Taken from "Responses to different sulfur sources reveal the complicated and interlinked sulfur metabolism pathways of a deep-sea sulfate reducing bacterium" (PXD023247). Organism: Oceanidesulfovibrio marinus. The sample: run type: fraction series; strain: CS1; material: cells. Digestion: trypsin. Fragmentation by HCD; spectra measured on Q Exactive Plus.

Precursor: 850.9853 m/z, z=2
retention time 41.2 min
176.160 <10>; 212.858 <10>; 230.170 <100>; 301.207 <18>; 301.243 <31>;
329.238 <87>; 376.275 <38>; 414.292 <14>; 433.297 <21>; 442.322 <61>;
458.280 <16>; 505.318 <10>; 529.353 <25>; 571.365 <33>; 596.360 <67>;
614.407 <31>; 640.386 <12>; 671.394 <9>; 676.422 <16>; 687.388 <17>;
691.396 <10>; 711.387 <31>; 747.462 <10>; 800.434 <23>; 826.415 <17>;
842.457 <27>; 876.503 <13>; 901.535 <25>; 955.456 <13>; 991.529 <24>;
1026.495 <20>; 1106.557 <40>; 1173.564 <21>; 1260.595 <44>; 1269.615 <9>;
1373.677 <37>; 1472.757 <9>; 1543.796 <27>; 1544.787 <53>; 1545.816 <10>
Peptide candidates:
- [TMT6plex]-ALQEEPLWEK[TMT6plex]: 99%
Mods: a TMT 6/10/11-plex tag on the N-terminus and a TMT 6/10/11-plex tag on K10; Intensity explained: 23%; Bond coverage: 7 of 9; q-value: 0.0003; Precursor neutral mass: 1699.956 Da
Fragment annotation:
230.170,whole tag
301.207,b1
376.275,y1
414.292,b2
505.318,y2
671.394,b4
691.396,y3
800.434,b5
901.535,y5